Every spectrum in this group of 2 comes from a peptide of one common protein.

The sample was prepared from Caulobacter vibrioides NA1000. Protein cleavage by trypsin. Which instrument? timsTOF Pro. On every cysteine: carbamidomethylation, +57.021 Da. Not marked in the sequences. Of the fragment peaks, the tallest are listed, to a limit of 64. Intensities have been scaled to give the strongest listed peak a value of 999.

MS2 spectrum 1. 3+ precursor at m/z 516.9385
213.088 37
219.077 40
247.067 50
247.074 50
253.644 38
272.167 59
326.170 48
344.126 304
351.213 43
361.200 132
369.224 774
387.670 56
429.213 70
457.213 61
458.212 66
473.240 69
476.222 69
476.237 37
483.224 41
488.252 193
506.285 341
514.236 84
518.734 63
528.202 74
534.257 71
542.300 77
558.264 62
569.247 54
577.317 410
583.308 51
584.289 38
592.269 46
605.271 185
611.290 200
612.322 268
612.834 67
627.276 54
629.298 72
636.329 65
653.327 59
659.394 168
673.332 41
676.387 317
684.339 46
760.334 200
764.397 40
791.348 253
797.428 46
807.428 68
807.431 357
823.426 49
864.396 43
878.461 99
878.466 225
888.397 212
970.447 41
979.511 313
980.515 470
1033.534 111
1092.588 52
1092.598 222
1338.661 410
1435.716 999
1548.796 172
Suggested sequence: LPDMLTAMVAHPPR
Confidence: firm
Assigned peaks:
213.088 37 "PD internal"
219.077 40 "unassigned"
247.067 50 "unassigned"
247.074 50 "DM internal"
253.644 38 "y4++"
272.167 59 "y2"
326.170 48 "b3"
344.126 304 "PDM internal"
351.213 43 "y3-H2O"
361.200 132 "unassigned"
369.224 774 "y3"
387.670 56 "unassigned"
429.213 70 "a4"
457.213 61 "b4"
458.212 66 "unassigned"
473.240 69 "unassigned"
476.222 69 "unassigned"
476.237 37 "unassigned"
483.224 41 "unassigned"
488.252 193 "unassigned"
506.285 341 "y4"
514.236 84 "unassigned"
518.734 63 "unassigned"
528.202 74 "unassigned"
534.257 71 "unassigned"
542.300 77 "unassigned"
558.264 62 "unassigned"
569.247 54 "unassigned"
577.317 410 "y5"
583.308 51 "unassigned"
584.289 38 "unassigned"
592.269 46 "unassigned"
605.271 185 "unassigned"
611.290 200 "unassigned"
612.322 268 "y11++"
612.834 67 "unassigned"
627.276 54 "unassigned"
629.298 72 "PDMLTA internal"
636.329 65 "unassigned"
653.327 59 "b6-H2O"
659.394 168 "unassigned"
673.332 41 "unassigned"
676.387 317 "y6"
684.339 46 "unassigned"
760.334 200 "unassigned"
764.397 40 "unassigned"
791.348 253 "unassigned"
797.428 46 "unassigned"
807.428 68 "y7"
807.431 357 "unassigned"
823.426 49 "unassigned"
864.396 43 "unassigned"
878.461 99 "unassigned"
878.466 225 "y8"
888.397 212 "unassigned"
970.447 41 "unassigned"
979.511 313 "y9"
980.515 470 "unassigned"
1033.534 111 "unassigned"
1092.588 52 "unassigned"
1092.598 222 "y10"
1338.661 410 "y12"
1435.716 999 "y13"
1548.796 172 "parent"

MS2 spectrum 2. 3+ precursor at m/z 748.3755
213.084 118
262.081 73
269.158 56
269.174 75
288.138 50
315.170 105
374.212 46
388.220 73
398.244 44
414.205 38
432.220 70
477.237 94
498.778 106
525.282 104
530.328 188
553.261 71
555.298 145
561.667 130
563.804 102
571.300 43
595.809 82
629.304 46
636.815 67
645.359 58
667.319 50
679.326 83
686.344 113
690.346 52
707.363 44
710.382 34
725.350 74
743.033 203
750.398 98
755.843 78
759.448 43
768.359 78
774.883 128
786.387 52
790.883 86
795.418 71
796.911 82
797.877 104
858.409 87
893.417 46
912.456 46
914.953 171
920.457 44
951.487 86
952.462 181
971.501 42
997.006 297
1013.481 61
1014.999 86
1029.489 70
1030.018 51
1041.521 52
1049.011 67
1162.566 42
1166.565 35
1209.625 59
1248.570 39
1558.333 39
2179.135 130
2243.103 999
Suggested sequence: SVGATHTAFVM(+15.99)EHTIDQLAAK
Confidence: firm
Assigned peaks:
213.084 118 "unassigned"
262.081 73 "unassigned"
269.158 56 "unassigned"
269.174 75 "unassigned"
288.138 50 "unassigned"
315.170 105 "b4"
374.212 46 "unassigned"
388.220 73 "unassigned"
398.244 44 "unassigned"
414.205 38 "unassigned"
432.220 70 "unassigned"
477.237 94 "b10-H2O++"
498.778 106 "y9++"
525.282 104 "unassigned"
530.328 188 "y5"
553.261 71 "unassigned"
555.298 145 "unassigned"
561.667 130 "unassigned"
563.804 102 "unassigned"
571.300 43 "unassigned"
595.809 82 "unassigned"
629.304 46 "unassigned"
636.815 67 "y11++"
645.359 58 "y6"
667.319 50 "unassigned"
679.326 83 "unassigned"
686.344 113 "y12++"
690.346 52 "unassigned"
707.363 44 "unassigned"
710.382 34 "unassigned"
725.350 74 "b8"
743.033 203 "unassigned"
750.398 98 "unassigned"
755.843 78 "unassigned"
759.448 43 "unassigned"
768.359 78 "unassigned"
774.883 128 "unassigned"
786.387 52 "y14-H2O++"
790.883 86 "b15-H2O++"
795.418 71 "y14++"
796.911 82 "unassigned"
797.877 104 "unassigned"
858.409 87 "unassigned"
893.417 46 "unassigned"
912.456 46 "unassigned"
914.953 171 "unassigned"
920.457 44 "unassigned"
951.487 86 "unassigned"
952.462 181 "unassigned"
971.501 42 "b10"
997.006 297 "unassigned"
1013.481 61 "b19++"
1014.999 86 "unassigned"
1029.489 70 "unassigned"
1030.018 51 "unassigned"
1041.521 52 "unassigned"
1049.011 67 "b20++"
1162.566 42 "unassigned"
1166.565 35 "unassigned"
1209.625 59 "unassigned"
1248.570 39 "unassigned"
1558.333 39 "unassigned"
2179.135 130 "unassigned"
2243.103 999 "parent"

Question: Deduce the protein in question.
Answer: Aerobic-type carbon monoxide dehydrogenase, large subunit CoxL (CCNA_00021, A0A0H3C4A2).

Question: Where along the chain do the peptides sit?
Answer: LPDMLTAMVAHPPR (227-240), SVGATHTAFVMEHTIDQLAAK (529-549).

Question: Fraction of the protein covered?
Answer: Of the 730 residues in the protein, the peptides cover 35, or 5%.